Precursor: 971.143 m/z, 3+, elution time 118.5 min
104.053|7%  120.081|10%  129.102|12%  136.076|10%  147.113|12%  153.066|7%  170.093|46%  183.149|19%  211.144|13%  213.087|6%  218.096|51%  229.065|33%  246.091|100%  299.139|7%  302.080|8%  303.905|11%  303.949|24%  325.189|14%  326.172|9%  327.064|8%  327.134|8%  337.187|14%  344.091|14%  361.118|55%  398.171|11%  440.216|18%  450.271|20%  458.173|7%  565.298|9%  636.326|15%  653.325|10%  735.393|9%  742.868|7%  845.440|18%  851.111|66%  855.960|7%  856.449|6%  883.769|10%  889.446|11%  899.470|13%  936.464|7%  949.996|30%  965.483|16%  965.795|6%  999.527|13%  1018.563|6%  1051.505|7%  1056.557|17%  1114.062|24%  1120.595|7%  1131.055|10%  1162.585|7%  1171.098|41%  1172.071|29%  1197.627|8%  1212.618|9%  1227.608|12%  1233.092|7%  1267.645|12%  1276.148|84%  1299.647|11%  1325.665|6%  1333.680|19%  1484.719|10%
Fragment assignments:
ion	m/z
y1 +K	147.113
y2 +W[Trp->Kynurenin]	337.187
y3 +L	450.271
y4 +D	565.298
y5 +A	636.326
y6 +V	735.393
y10	1212.618
y11 +S	1299.647
y13 +NA	1484.719
y13++	742.868
y15++ +LL	855.960
y16++ +S	899.470
y17++ +T	949.996
y18++ +V	999.527
y19++ +N	1056.557
y20++ +D	1114.062
y21++ +N	1171.098
y22++ +L	1227.608
y23++ +P	1276.148
y23+++	851.111
y24++ +D	1333.680
y24+++	889.446
b2 +NM	246.091
b3 +D	361.118
b4 +P	458.173
y1-H2O	129.102
y21-NH3++	1162.585
y23-NH3++	1267.645
b2-NH3	229.065
b3-NH3	344.091
a2	218.096
parent-NH3+++	965.483
internal PL-CO	183.149
internal PL	211.144
internal DP	213.087
internal PLN	325.189
internal DPL	326.172
internal DPLN	440.216
internal PLNDNV	653.325
immonium M	104.053
immonium F	120.081
Possible sequences: {"NMDPLNDNVTSLLNASSDKFVADLW[Trp->Kynurenin]K": 0.90}
Mods: oxidation to kynurenine on W25
Calculated mass: 2910.4069 Da
Backbone bonds with an ion: 19 of 25

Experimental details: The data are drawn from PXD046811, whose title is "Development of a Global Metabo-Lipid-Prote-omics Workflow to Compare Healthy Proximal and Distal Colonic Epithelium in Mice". Source species: Mus musculus. Recorded for this sample: genotype: wild type; health: healthy. The proteins had been digested by trypsin. Setup: Q Exactive HF-X, HCD.